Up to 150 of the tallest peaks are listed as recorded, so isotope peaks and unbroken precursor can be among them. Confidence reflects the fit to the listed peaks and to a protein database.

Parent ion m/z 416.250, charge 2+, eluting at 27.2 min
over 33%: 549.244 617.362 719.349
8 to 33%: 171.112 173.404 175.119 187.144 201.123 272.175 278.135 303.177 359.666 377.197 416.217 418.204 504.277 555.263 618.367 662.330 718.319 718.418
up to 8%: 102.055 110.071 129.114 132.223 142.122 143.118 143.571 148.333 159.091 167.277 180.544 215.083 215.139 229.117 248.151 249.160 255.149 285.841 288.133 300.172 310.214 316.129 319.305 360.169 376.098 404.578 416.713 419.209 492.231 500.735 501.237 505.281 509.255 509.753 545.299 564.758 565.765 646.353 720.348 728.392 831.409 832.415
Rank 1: LTISIER, fairly confident
Modified residues: none | Explained intensity: 19% | Bonds covered: 3 of 6 | Protein: Uncharacterized protein (FEAC_19770, A0A0D8FVH6) | Location: 149-155 | Taxon: Ferrimicrobium acidiphilum
Ion assignments: {"617.362": "y_5", "504.277": "y_4", "187.144": "a_2", "175.119": "y_1", "618.367": "y_5 iso1", "215.139": "b_2", "505.281": "y_4 iso1", "310.214": "b_3-H2O", "129.114": "immonium R", "102.055": "immonium E"}
Likely co-fragmented peptide: IGLGDAMR/2 at m/z 416.72, with b_2 171.112, y_3 377.197, y_5 549.244, y_6 662.330, y_7 719.349

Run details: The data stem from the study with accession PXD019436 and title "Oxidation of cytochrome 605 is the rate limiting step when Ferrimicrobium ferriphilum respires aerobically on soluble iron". Taxon: Ferrimicrobium acidiphilum DSM 19497. Digestion enzyme: trypsin. Tandem mass spectra were obtained on Orbitrap Fusion by means of HCD fragmentation.